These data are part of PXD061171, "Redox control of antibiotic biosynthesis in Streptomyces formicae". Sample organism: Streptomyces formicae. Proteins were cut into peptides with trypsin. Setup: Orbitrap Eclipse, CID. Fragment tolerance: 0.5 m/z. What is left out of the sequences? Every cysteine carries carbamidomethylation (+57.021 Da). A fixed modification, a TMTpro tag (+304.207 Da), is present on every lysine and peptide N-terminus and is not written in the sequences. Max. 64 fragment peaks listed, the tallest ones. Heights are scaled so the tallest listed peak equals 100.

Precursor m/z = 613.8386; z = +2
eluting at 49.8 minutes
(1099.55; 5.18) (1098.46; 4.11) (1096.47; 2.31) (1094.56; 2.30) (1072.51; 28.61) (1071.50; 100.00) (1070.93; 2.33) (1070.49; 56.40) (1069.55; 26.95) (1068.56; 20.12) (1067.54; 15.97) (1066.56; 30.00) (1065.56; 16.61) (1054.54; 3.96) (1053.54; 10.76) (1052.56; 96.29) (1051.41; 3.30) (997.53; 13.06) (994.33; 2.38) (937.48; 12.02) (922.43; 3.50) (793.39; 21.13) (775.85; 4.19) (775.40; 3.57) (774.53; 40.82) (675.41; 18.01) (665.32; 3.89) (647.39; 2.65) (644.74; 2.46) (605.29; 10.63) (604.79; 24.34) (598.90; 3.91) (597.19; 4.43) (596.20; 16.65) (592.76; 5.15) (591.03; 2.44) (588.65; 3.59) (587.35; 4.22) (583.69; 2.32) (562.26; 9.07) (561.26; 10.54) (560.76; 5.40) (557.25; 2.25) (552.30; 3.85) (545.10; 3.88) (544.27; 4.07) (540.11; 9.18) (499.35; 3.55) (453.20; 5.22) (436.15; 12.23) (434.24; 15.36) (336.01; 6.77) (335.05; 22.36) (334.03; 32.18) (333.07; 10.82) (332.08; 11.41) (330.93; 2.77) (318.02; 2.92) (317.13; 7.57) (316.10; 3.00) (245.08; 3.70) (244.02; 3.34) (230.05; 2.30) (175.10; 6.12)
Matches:
1. EQLVYDR 0.99
Mods: only the fixed ones | Formula: C48[13C]7H88N12[15N]2O17 | Precursor mass error: -0.1 ppm | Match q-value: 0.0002 | Order not fixed by the main ion series: none
Ions assigned: 175.10 y(1); 434.24 b(1); 436.15 y(3)-17; 453.20 y(3); 544.27 b(2)-18; 552.30 y(4); 604.79 precursor-18^2; 665.32 y(5); 675.41 b(3); 774.53 b(4); 793.39 y(6); 937.48 b(5); 1052.56 b(6); 1053.54 b(6) 13C